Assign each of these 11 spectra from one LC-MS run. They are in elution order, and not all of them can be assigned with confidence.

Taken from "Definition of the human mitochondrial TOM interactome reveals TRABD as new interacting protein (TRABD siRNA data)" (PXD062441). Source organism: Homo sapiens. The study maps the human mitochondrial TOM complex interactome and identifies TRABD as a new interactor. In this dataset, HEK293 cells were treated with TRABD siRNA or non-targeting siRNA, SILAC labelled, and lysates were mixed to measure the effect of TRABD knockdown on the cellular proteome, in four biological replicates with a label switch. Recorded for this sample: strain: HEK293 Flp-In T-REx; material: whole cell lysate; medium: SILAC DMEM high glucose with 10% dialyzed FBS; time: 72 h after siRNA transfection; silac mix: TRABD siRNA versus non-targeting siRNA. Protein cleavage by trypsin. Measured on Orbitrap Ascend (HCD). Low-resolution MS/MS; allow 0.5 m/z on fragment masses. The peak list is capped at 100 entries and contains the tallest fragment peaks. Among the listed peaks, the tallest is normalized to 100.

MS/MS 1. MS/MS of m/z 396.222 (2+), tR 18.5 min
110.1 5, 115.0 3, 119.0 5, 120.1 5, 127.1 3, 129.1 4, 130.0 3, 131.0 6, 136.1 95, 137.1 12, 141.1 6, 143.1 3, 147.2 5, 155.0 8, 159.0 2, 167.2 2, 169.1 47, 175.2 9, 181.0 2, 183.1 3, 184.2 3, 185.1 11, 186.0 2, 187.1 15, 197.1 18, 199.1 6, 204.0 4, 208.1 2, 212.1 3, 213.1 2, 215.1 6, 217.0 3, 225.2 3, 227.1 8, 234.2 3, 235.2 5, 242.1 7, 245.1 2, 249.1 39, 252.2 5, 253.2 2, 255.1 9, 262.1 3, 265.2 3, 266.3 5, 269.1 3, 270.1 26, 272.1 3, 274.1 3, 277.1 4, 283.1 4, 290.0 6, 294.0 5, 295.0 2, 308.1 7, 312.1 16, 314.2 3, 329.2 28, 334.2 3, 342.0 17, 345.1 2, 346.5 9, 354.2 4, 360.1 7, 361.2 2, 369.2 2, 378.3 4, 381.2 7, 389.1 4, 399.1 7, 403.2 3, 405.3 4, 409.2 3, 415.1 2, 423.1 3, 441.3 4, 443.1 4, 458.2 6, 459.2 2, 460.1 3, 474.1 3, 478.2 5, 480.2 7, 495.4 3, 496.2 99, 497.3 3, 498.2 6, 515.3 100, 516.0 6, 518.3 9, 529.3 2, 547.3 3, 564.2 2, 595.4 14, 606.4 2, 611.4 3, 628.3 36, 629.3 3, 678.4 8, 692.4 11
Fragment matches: 496.2 is y(4)+, 169.1 is a(2)+, 249.1 is y(4)++, 270.1 is y(2)+, 197.1 is b(2)+, 595.4 is y(5)+, 692.4 is y(6)+, 155.0 is y(1)+, 399.1 is y(3)+, 478.2 is y(4)-H2O+, 497.3 is y(4)+ M+1
Interpretation: VPVPEDK[+8.0142]
Match confidence: 99%
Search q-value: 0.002 | Residues whose order the peaks leave open: none

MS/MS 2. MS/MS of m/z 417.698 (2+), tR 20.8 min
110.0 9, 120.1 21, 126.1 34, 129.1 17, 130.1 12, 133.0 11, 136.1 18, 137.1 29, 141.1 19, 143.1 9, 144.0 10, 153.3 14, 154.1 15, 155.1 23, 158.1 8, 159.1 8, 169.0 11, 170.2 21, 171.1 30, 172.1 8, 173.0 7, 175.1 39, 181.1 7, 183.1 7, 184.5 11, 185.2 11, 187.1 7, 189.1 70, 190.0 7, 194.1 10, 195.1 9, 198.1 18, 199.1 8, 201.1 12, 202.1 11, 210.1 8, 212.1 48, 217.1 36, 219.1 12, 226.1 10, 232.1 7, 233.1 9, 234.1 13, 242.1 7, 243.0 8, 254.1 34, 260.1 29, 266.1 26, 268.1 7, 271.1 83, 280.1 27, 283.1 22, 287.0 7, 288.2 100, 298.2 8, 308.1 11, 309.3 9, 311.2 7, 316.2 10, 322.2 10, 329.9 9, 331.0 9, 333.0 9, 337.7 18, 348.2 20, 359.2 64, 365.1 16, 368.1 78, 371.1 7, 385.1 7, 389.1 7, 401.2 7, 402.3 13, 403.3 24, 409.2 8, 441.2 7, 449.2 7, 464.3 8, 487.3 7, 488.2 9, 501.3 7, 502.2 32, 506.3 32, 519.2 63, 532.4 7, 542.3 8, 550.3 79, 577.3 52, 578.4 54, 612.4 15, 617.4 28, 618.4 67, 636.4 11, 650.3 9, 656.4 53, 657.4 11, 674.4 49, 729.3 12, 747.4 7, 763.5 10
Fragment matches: 288.2 is a(3)+, 189.1 is a(2)+, 618.4 is y(5)+, 359.2 is y(3)+, 519.2 is y(4)+, 212.1 is y(2)+, 217.1 is b(2)+, 137.1 is y(1)-H2O+, 260.1 is y(4)++, 155.1 is y(1)+, 120.1 is imm. F, 729.3 is y(6)-H2O+, 316.2 is b(3)+, 194.1 is y(2)-H2O+, 298.2 is b(3)-H2O+, 501.3 is y(4)-H2O+, 747.4 is y(6)+
Interpretation: SEVC[+57.0215]FGK[+8.0142]
Match confidence: 99%
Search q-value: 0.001 | Residues whose order the peaks leave open: none

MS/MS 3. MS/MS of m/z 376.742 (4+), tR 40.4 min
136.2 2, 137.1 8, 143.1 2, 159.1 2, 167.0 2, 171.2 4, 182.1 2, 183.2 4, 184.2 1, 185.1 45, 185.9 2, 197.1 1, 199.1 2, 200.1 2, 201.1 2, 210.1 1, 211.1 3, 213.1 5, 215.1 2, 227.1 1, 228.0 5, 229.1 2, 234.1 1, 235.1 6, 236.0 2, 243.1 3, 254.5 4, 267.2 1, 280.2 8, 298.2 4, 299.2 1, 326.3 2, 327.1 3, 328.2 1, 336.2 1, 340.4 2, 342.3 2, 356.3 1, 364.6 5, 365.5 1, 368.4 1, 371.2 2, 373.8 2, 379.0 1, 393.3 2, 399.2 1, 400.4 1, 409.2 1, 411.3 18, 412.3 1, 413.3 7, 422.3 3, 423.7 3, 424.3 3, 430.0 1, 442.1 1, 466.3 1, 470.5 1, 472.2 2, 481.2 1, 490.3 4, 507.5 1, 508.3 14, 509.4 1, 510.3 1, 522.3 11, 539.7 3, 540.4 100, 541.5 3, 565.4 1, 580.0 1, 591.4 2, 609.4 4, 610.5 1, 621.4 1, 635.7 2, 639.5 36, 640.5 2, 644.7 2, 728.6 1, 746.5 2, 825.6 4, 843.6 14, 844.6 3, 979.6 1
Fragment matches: 185.1 is y(1)+, 411.3 is y(3)+, 508.3 is y(4)+, 843.6 is y(7)+, 280.2 is y(2)-H2O+, 413.3 is y(7)-H2O++, 298.2 is y(2)+, 609.4 is y(5)+, 171.2 is a(2)+, 422.3 is y(7)++, 844.6 is y(7)+ M+1, 373.8 is y(6)++, 199.1 is b(2)+, 746.5 is y(6)+, 509.4 is y(4)+ M+1, 610.5 is y(5)+ M+1, 412.3 is y(3)+ M+1
Interpretation: VVQVVK[+8.0142]PHTPLIR[+10.0083]
Match confidence: 99%
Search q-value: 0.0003 | Residues whose order the peaks leave open: Q3-K6

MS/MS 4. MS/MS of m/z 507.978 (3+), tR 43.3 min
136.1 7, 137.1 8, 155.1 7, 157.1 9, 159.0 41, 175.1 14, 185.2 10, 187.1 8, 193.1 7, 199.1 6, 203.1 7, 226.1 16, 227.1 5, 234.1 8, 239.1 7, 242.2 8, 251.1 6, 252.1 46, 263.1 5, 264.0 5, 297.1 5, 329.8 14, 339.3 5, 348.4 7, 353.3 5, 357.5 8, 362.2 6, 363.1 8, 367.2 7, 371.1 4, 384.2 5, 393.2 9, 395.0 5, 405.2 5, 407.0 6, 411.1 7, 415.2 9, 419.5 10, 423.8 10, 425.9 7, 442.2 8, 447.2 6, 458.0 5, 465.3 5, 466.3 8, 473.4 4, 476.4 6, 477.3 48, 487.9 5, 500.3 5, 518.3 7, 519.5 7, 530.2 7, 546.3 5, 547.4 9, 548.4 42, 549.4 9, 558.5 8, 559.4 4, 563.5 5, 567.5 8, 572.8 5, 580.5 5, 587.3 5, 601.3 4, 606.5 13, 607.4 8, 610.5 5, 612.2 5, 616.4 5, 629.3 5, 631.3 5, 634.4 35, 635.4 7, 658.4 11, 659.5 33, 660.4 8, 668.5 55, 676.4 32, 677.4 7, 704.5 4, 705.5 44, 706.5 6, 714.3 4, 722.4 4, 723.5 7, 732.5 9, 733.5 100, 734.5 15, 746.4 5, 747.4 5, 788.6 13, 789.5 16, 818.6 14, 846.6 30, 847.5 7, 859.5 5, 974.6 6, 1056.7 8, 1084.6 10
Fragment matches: 733.5 is b(7)+, 668.5 is y(12)++, 477.3 is y(4)+, 252.1 is y(2)+, 548.4 is y(5)+, 159.0 is a(2)+, 634.4 is b(6)+, 676.4 is y(6)+, 846.6 is b(8)+, 789.5 is y(7)+, 734.5 is b(7)+ M+1, 658.4 is y(6)-H2O+, 423.8 is b(8)++, 549.4 is y(5)+ M+1, 187.1 is b(2)+, 466.3 is b(4)+, 1056.7 is y(10)+, 137.1 is y(1)-H2O+, 677.4 is y(6)+ M+1, 635.4 is b(6)+ M+1, 847.5 is b(8)+ M+1, 155.1 is y(1)+, 362.2 is y(3)-H2O+, 974.6 is b(9)+, 487.9 is b(9)++, 616.4 is b(6)-H2O+
Interpretation: SVLR[+10.0083]PAVLQAPQPK[+8.0142]
Match confidence: 99%
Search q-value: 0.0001 | Residues whose order the peaks leave open: S1-V2, L3-R4, P5-A6, P11-Q12

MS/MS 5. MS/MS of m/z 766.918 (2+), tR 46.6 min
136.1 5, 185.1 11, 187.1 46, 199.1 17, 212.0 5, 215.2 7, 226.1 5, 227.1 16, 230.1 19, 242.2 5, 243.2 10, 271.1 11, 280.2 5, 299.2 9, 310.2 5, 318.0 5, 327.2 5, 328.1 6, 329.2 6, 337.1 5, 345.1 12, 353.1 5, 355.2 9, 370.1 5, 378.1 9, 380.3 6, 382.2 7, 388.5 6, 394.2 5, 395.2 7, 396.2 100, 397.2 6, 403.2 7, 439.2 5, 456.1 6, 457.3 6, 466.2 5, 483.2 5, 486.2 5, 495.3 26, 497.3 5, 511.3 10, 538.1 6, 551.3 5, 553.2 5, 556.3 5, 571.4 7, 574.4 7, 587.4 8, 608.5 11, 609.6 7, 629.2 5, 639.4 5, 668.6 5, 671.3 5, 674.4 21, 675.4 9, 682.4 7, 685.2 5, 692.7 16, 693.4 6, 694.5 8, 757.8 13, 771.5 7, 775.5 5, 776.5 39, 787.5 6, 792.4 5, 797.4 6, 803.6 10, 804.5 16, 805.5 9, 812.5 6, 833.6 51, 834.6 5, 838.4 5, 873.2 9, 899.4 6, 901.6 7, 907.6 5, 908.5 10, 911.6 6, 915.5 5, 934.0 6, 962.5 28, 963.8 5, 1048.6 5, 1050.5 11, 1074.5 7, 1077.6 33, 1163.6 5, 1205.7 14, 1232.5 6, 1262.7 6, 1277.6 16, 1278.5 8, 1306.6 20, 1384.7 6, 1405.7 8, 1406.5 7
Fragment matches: 396.2 is y(4)+, 833.6 is y(9)+, 776.5 is y(8)+, 1077.6 is y(11)+, 962.5 is y(10)+, 495.3 is y(5)+, 1306.6 is y(13)+, 199.1 is a(2)+, 227.1 is b(2)+, 1205.7 is y(12)+, 757.8 is prec-H2O++, 185.1 is y(1)+, 608.5 is y(6)+, 378.1 is y(4)-H2O+, 299.2 is y(3)+, 682.4 is b(6)-H2O+, 571.4 is b(5)+, 397.2 is y(4)+ M+1, 439.2 is b(4)-NH3+, 242.2 is y(2)+, 553.2 is b(5)-H2O+, 834.6 is y(9)+ M+1, 310.2 is b(3)-H2O+
Interpretation: LLTQDEGPALVPGGR[+10.0083]
Match confidence: 99%
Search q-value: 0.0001 | Residues whose order the peaks leave open: P8-A9

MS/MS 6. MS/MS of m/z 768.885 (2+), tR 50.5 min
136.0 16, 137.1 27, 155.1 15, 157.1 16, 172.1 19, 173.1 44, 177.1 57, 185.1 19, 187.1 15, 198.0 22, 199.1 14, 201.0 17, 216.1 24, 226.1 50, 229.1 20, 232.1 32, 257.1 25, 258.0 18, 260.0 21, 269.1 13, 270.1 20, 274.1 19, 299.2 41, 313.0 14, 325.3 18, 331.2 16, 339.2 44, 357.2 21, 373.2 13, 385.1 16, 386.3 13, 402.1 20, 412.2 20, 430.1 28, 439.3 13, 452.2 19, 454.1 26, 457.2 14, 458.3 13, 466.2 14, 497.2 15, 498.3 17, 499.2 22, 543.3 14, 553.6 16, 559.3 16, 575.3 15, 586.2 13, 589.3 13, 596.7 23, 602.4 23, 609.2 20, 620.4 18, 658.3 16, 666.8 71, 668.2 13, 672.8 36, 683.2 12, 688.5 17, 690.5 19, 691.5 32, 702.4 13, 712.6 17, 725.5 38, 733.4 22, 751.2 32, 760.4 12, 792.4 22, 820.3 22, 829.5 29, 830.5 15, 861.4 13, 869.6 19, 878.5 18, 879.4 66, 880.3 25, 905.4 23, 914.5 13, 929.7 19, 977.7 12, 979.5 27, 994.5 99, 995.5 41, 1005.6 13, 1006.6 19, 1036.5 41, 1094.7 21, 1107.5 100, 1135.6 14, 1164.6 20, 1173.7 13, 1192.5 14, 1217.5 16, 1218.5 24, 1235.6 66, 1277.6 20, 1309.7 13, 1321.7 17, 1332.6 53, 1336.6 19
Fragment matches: none
Interpretation: unidentified

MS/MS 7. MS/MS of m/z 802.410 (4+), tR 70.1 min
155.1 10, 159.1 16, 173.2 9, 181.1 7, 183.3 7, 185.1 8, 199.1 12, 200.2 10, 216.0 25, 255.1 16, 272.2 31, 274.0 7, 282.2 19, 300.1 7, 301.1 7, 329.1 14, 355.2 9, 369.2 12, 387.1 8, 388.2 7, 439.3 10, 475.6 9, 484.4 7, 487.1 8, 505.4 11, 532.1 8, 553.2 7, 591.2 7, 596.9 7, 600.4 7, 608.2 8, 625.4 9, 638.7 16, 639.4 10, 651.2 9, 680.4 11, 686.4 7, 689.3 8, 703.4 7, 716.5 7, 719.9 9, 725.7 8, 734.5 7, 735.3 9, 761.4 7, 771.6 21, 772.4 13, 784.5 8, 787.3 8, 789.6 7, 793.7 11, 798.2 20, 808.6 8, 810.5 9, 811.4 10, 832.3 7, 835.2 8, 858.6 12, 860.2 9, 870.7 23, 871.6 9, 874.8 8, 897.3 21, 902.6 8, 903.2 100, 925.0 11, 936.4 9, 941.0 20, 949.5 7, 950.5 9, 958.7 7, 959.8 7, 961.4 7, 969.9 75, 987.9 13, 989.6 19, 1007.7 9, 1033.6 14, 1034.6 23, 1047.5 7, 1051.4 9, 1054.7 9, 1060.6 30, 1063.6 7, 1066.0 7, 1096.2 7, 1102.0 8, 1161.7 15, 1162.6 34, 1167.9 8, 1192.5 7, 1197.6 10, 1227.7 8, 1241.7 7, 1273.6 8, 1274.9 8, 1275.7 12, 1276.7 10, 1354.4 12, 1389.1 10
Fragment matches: 903.2 is y(25)+++, 969.9 is b(16)++ or y(27)+++, 272.2 is a(2)+, 1060.6 is y(11)+, 941.0 is y(26)+++, 798.2 is prec-H2O++++, 282.2 is b(2)-H2O+, 989.6 is y(10)+, 159.1 is imm. W, 1033.6 is b(9)-NH3+, 1354.4 is y(25)++, 369.2 is b(3)-H2O+, 858.6 is y(9)+, 155.1 is y(1)+, 1197.6 is y(12)+, 1389.1 is b(25)++, 355.2 is y(3)-H2O+, 719.9 is y(20)+++, 1007.7 is y(28)+++, 487.1 is y(5)+, 387.1 is b(3)+, 600.4 is y(6)+, 300.1 is b(2)+
Interpretation: WLSLPGETR[+10.0083]PLILC[+57.0215]EYAHAMGNSLGGFAK[+8.0142]
Match confidence: 99%
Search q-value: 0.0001 | Residues whose order the peaks leave open: P5-R9, P10-A17, G21-S23, G26-A28

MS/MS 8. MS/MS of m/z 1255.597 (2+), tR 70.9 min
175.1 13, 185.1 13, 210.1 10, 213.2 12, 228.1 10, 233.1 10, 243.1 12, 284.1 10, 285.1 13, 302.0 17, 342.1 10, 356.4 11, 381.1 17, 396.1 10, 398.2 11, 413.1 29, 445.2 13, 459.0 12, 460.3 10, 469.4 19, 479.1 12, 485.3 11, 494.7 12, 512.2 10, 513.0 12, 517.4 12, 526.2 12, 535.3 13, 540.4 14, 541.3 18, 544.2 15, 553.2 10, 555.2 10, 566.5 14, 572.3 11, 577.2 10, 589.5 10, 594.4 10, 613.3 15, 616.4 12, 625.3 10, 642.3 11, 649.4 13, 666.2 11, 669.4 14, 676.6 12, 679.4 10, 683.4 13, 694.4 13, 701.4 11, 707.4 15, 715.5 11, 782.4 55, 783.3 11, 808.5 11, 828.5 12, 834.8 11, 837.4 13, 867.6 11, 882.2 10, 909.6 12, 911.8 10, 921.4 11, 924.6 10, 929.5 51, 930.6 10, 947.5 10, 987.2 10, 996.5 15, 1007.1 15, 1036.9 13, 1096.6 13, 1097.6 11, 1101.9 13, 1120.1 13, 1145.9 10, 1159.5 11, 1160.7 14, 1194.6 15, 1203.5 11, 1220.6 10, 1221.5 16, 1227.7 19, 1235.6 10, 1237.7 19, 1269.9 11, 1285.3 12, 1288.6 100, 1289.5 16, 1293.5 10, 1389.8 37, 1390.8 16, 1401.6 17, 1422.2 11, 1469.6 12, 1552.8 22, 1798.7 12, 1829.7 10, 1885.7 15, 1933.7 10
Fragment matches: 1288.6 is y(11)+, 782.4 is y(7)+, 929.5 is y(8)+, 1389.8 is y(12)+, 1552.8 is y(13)+, 469.4 is y(4)+, 302.0 is b(2)+, 1390.8 is y(12)+ M+1, 1289.5 is y(11)+ M+1, 1885.7 is y(16)+, 185.1 is y(1)+, 694.4 is b(6)-H2O+, 1798.7 is y(15)+, 783.3 is y(7)+ M+1, 284.1 is b(2)-H2O+, 930.6 is y(8)+ M+1, 625.3 is b(5)+, 512.2 is b(4)+
Interpretation: WDLPLSDMYTPYVFPSENGLR[+10.0083]
Match confidence: 99%
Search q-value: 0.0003 | Residues whose order the peaks leave open: W1-D2, L3-P4, D7-M8, P11-V13, P15-E17, N18-L20

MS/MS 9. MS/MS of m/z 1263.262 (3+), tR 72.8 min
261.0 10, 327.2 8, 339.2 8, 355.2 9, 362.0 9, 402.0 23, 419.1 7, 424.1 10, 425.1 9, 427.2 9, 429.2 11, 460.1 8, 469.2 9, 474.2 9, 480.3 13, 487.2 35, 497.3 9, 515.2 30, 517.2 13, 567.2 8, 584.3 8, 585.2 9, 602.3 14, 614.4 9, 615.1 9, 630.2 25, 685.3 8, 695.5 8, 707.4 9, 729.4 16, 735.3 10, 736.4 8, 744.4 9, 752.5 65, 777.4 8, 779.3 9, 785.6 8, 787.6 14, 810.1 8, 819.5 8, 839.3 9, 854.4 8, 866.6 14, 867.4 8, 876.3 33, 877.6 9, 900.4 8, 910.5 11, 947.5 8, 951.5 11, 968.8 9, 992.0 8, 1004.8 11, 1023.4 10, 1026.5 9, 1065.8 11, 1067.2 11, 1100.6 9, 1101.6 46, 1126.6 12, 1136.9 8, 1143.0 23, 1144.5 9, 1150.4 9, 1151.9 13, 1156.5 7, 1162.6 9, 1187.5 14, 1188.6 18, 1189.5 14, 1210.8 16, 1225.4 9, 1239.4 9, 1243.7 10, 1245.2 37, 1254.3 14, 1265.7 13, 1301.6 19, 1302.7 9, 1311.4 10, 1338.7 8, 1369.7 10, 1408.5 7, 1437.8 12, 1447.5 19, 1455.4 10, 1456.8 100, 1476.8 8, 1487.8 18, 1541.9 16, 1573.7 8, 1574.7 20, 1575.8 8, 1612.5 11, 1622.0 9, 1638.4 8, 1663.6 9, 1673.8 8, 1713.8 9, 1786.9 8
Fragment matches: 1456.8 is y(25)++, 752.5 is y(7)+, 1101.6 is y(10)+, 1245.2 is y(22)++, 487.2 is b(9)++, 876.3 is b(8)+, 1143.0 is y(21)-H2O++ or y(30)+++, 1574.7 is y(14)+, 1301.6 is y(12)+, 1188.6 is y(11)+, 1487.8 is y(13)+, 1541.9 is y(27)++, 1189.5 is y(11)+ M+1, 1151.9 is y(21)++, 951.5 is y(17)++, 735.3 is a(7)+ or y(7)-NH3+, 362.0 is b(3)+, 355.2 is y(3)+, 744.4 is y(13)++, 1302.7 is y(12)+ M+1, 1622.0 is y(28)++, 1713.8 is y(30)++, 1575.8 is y(14)+ M+1, 1673.8 is y(15)+, 1786.9 is y(16)+, 1408.5 is y(24)++
Interpretation: VFDPSC[+57.0215]GLPYYWNADTDLVSWLSPHDPNSVVTK[+8.0142]
Match confidence: 99%
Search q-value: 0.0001 | Residues whose order the peaks leave open: V1-D3, P4-S5, G7-L8, N13-T16, P24-D26, P27-V30, V31-K33

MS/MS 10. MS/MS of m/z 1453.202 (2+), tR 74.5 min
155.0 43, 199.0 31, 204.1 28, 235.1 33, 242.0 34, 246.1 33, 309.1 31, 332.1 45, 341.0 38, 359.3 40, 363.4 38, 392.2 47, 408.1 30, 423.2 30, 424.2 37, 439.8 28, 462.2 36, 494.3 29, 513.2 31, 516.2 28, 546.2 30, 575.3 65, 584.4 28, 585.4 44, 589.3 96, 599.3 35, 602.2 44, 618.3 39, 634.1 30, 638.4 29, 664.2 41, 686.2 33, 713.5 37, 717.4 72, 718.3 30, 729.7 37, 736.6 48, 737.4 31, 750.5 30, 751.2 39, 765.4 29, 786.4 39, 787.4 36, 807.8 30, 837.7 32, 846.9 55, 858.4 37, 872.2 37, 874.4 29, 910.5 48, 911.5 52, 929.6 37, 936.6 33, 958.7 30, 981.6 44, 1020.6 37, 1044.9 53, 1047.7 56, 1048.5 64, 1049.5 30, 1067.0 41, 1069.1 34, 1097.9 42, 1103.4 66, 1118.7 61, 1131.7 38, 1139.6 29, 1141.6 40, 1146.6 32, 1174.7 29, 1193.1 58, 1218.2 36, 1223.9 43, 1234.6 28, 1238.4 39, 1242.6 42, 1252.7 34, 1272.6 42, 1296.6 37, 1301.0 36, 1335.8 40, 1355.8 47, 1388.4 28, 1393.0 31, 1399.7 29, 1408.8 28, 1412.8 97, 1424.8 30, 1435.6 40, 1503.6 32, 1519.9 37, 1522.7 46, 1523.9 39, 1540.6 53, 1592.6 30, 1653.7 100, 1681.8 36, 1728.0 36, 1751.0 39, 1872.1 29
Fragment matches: 1653.7 is y(16)+, 1412.8 is y(14)+, 589.3 is b(5)+, 1540.6 is y(15)+, 911.5 is y(9)+, 1355.8 is y(13)+, 332.1 is a(3)+, 155.0 is y(1)+, 1242.6 is y(12)+, 1141.6 is y(11)+, 1252.7 is b(10)+, 235.1 is a(2)+, 1139.6 is b(9)+, 638.4 is y(6)+, 1234.6 is b(10)-H2O+
Interpretation: FDPTQFQDC[+57.0215]IIQGLTETGTDLEAVAK[+8.0142]
Match confidence: 90%
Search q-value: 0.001 | Residues whose order the peaks leave open: F1-Q5, F6-C9, E16-T17, G18-D20, L21-A25

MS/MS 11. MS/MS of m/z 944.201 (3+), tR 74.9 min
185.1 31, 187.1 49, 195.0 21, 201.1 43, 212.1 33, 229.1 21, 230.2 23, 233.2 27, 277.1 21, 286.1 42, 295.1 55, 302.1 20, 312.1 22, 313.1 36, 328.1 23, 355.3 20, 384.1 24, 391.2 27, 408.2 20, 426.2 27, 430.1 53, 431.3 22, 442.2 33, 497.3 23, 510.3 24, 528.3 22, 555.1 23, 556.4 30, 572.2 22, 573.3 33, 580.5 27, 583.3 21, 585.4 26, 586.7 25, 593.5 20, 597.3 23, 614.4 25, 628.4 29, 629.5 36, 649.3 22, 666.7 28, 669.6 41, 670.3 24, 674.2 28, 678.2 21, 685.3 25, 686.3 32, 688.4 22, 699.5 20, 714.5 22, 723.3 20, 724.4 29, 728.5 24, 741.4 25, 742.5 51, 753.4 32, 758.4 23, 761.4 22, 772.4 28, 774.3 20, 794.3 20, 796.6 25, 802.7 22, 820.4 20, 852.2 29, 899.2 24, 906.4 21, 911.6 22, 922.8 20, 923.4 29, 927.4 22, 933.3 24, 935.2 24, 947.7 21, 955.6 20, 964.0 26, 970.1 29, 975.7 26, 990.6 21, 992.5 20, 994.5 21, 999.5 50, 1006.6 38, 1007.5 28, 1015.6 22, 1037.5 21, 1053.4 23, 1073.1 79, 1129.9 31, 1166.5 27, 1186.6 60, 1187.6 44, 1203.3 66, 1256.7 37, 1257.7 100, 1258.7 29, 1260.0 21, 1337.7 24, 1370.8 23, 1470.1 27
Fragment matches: 1257.7 is y(11)+, 1073.1 is y(19)++, 1203.3 is y(21)++, 295.1 is b(3)-H2O+, 999.5 is y(18)++, 629.5 is y(11)++, 313.1 is b(3)+, 212.1 is b(2)+, 573.3 is b(5)+, 753.4 is y(20)+++, 686.3 is b(6)+, 1129.9 is y(20)++, 1258.7 is y(11)+ M+1, 426.2 is b(4)+, 964.0 is y(17)++, 384.1 is y(3)+, 1370.8 is y(12)+, 497.3 is y(4)+, 911.6 is y(8)+, 1260.0 is y(22)++, 408.2 is b(4)-H2O+
Interpretation: NPTLFIFAENDVVIPLK[+8.0142]DVSLLTQK[+8.0142]
Match confidence: 99%
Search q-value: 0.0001 | Residues whose order the peaks leave open: N1-P2, E9-V13, P15-K17, D18-L21, T23-K25